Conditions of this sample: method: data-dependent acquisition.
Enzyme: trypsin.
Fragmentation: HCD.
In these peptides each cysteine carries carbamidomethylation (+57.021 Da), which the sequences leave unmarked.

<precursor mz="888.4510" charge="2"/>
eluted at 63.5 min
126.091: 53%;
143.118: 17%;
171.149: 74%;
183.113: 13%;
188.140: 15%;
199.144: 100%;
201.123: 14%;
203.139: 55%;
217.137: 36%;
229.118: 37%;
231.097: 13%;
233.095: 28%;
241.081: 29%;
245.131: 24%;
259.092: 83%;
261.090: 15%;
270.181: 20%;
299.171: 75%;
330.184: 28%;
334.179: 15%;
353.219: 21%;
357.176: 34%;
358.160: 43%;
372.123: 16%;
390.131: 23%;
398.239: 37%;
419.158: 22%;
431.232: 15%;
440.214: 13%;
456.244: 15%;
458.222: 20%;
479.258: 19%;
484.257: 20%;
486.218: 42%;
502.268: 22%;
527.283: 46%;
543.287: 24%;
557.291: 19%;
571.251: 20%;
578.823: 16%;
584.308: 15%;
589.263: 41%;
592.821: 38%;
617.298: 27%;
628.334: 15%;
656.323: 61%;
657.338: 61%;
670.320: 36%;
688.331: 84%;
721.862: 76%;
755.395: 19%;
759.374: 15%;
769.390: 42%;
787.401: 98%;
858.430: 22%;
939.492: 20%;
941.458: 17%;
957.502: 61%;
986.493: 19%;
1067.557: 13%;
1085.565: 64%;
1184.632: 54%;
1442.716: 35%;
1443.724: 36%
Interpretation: VVMTADAVK[Acetyl]QVEEMLA, probability 90%
Calculated mass: 1774.8845 Da; Precursor error: +1.7 ppm; Share of listed intensity explained: 84%; Neutral mass: 1774.887 Da
Assignments: y2 (203.139) | y3 (334.179) | b2 (199.144) | b3 (330.184) | b4 (431.232) | b5 (502.268) | b6 (617.298) | b7 (688.331) | b8 (787.401) | b9 (957.502) | b9^2 (479.258) | b10 (1085.565) | b10^2 (543.287) | b11 (1184.632) | b11^2 (592.821) | b12^2 (657.338) | b13 (1442.716) | b13^2 (721.862) | b5-H2O (484.257) | b7-H2O (670.320) | b8-H2O (769.390) | b9-H2O (939.492) | b10-H2O (1067.557) | b11-NH3^2 (584.308) | a2 (171.149) | int VE-CO (201.123) | int ML-CO (217.137) | int VE (229.118) | int EE-CO (231.097) | int MT (233.095) | int EE-H2O (241.081) | int ML (245.131) | int EE (259.092) | int EM (261.090) | int VK[Acetyl] (270.181) | int K[Acetyl]Q (299.171) | int QVE (357.176) | int VEE (358.160) | int EEM-H2O (372.123) | int EEM (390.131) | int VK[Acetyl]Q (398.239) | int MTAD (419.158) | int DAVK[Acetyl] (456.244) | int QVEE (486.218) | int K[Acetyl]QVE (527.283) | immonium K(ac)-NH3 (126.091) | immonium K(ac) (143.118) | b13 iso1 (1443.724)